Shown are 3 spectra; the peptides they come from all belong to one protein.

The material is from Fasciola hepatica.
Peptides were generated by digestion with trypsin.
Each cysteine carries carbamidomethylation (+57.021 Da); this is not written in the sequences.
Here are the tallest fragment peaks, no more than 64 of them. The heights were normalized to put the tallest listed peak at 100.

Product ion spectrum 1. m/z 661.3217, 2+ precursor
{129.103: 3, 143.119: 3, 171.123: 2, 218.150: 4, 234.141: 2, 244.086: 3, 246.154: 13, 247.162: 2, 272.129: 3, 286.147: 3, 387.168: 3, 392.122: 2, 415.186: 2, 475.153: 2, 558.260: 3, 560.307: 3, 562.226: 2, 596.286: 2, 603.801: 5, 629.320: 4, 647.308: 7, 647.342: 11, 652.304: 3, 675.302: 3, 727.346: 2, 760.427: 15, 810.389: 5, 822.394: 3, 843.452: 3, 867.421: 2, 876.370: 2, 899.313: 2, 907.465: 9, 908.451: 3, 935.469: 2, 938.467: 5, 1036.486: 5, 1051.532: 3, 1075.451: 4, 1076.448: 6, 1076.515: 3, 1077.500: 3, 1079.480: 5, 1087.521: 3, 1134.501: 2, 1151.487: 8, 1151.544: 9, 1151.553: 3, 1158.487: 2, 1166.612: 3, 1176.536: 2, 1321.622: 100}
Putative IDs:
#1 AVDEM(ox)LSNDIAK - 99%
Marked peaks:
{129.103: 3 [y1-H2O], 143.119: 3 [a2], 171.123: 2 [?], 218.150: 4 [y2], 234.141: 2 [?], 244.086: 3 [?], 246.154: 13 [?], 247.162: 2 [?], 272.129: 3 [?], 286.147: 3 [b3], 387.168: 3 [?], 392.122: 2 [?], 415.186: 2 [b4], 475.153: 2 [?], 558.260: 3 [?], 560.307: 3 [y5], 562.226: 2 [b5], 596.286: 2 [?], 603.801: 5 [?], 629.320: 4 [y6-H2O], 647.308: 7 [a6], 647.342: 11 [y6], 652.304: 3 [precursor-H2O^2], 675.302: 3 [b6], 727.346: 2 [?], 760.427: 15 [y7], 810.389: 5 [?], 822.394: 3 [?], 843.452: 3 [?], 867.421: 2 [?], 876.370: 2 [b8], 899.313: 2 [?], 907.465: 9 [y8], 908.451: 3 [?], 935.469: 2 [?], 938.467: 5 [?], 1036.486: 5 [y9], 1051.532: 3 [?], 1075.451: 4 [?], 1076.448: 6 [?], 1076.515: 3 [?], 1077.500: 3 [?], 1079.480: 5 [?], 1087.521: 3 [?], 1134.501: 2 [y10-NH3], 1151.487: 8 [?], 1151.544: 9 [y10], 1151.553: 3 [?], 1158.487: 2 [b11-NH3], 1166.612: 3 [?], 1176.536: 2 [?], 1321.622: 100 [?]}

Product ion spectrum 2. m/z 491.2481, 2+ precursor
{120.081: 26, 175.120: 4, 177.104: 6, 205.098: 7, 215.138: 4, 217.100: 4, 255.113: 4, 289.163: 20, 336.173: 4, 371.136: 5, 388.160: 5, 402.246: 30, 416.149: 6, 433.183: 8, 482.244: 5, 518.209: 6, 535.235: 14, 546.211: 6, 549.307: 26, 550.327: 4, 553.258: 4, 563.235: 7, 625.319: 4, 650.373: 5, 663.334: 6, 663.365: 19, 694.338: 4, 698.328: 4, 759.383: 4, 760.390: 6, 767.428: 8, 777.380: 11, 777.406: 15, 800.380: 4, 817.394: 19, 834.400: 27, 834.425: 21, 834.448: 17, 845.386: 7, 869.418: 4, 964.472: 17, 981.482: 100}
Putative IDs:
#1 FGNNFLNR - 99%
Marked peaks:
{120.081: 26 [immonium F], 175.120: 4 [y1], 177.104: 6 [a2], 205.098: 7 [b2], 215.138: 4 [?], 217.100: 4 [?], 255.113: 4 [?], 289.163: 20 [y2], 336.173: 4 [?], 371.136: 5 [?], 388.160: 5 [?], 402.246: 30 [y3], 416.149: 6 [b4-NH3], 433.183: 8 [b4], 482.244: 5 [precursor-H2O^2], 518.209: 6 [?], 535.235: 14 [?], 546.211: 6 [?], 549.307: 26 [y4], 550.327: 4 [?], 553.258: 4 [?], 563.235: 7 [b5-NH3], 625.319: 4 [?], 650.373: 5 [?], 663.334: 6 [?], 663.365: 19 [y5], 694.338: 4 [?], 698.328: 4 [?], 759.383: 4 [?], 760.390: 6 [?], 767.428: 8 [?], 777.380: 11 [?], 777.406: 15 [y6], 800.380: 4 [?], 817.394: 19 [y7-NH3], 834.400: 27 [?], 834.425: 21 [y7], 834.448: 17 [?], 845.386: 7 [?], 869.418: 4 [?], 964.472: 17 [?], 981.482: 100 [?]}

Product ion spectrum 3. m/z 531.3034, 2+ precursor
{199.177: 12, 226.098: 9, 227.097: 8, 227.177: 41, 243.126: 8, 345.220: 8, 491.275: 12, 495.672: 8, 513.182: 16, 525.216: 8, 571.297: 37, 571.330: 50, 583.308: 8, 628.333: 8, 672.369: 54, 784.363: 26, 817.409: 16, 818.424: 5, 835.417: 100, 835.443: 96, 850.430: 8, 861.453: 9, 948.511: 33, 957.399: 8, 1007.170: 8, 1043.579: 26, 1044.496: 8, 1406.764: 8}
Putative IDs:
#1 ILYTPEVAR - 99%
Marked peaks:
{199.177: 12 [a2], 226.098: 9 [?], 227.097: 8 [?], 227.177: 41 [b2], 243.126: 8 [?], 345.220: 8 [y3], 491.275: 12 [?], 495.672: 8 [?], 513.182: 16 [?], 525.216: 8 [?], 571.297: 37 [?], 571.330: 50 [y5], 583.308: 8 [?], 628.333: 8 [?], 672.369: 54 [y6], 784.363: 26 [?], 817.409: 16 [y7-H2O], 818.424: 5 [y7-NH3], 835.417: 100 [?], 835.443: 96 [y7], 850.430: 8 [?], 861.453: 9 [?], 948.511: 33 [y8], 957.399: 8 [?], 1007.170: 8 [?], 1043.579: 26 [?], 1044.496: 8 [?], 1406.764: 8 [?]}

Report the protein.
Receptor Mediated Endocytosis (D915_007309, A0A4E0R247).

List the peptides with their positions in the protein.
FGNNFLNR (126-133), ILYTPEVAR (241-249), AVDEMLSNDIAK (379-390).

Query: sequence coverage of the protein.
Covered residues: 29/546 (5%).